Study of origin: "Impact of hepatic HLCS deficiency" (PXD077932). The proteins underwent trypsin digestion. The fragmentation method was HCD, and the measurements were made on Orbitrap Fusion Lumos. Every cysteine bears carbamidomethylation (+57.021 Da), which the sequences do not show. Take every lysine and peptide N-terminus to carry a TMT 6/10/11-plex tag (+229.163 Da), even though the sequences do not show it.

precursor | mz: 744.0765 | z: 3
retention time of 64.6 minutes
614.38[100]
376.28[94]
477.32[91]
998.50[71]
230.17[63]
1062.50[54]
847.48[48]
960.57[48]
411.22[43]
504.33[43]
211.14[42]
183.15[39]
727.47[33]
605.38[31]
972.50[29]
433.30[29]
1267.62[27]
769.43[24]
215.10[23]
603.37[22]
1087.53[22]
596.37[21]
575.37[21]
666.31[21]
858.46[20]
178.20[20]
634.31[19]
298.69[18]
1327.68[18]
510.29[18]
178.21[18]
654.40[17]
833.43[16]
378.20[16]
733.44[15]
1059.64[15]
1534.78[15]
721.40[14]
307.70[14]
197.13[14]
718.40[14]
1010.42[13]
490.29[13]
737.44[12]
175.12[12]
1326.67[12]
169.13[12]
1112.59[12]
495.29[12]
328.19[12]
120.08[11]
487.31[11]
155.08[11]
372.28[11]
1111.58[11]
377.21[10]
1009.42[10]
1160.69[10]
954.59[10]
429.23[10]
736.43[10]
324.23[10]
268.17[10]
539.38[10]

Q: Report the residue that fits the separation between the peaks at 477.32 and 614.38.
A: For a gap of 137.06, the match is histidine (H), with residue mass 137.06.

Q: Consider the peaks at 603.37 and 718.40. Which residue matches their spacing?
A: Gap 115.03: aspartate (D), residue mass 115.03.

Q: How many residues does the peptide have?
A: Residue count: 16.

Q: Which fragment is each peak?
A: 614.38 is y3; 376.28 is y1; 477.32 is y2; 998.50 is b8-CH4SO; 230.17 is tag ion; 1062.50 is b8; 727.47 is y4; 769.43 is b5-CH4SO; 603.37 is b3; 596.37 is y3-H2O; 298.69 is y3-H2O++; 1327.68 is b11-CH4SO isotope; 654.40 is b4-CH4SO; 833.43 is b5; 307.70 is y3++; 718.40 is b4; 490.29 is b2; 1326.67 is b11-CH4SO; 1112.59 is b9-CH4SO isotope; 1111.58 is b9-CH4SO; 377.21 is b1; 954.59 is y6; 539.38 is b3-CH4SO

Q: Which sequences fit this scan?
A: M[Oxidation]ILDDGGDLTNLIHTK [almost certain]

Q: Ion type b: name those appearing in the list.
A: b1, b2, b3, b4, b5 and b8.

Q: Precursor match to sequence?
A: We calculate m/z 744.0766, so the error is -0.2 ppm.

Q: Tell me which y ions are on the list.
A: y1, y2, y3, y4 and y6.

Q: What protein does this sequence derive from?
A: Adenosylhomocysteinase (Ahcy, P50247), residues 127 to 142; the same sequence is also encoded elsewhere (other genes: 3).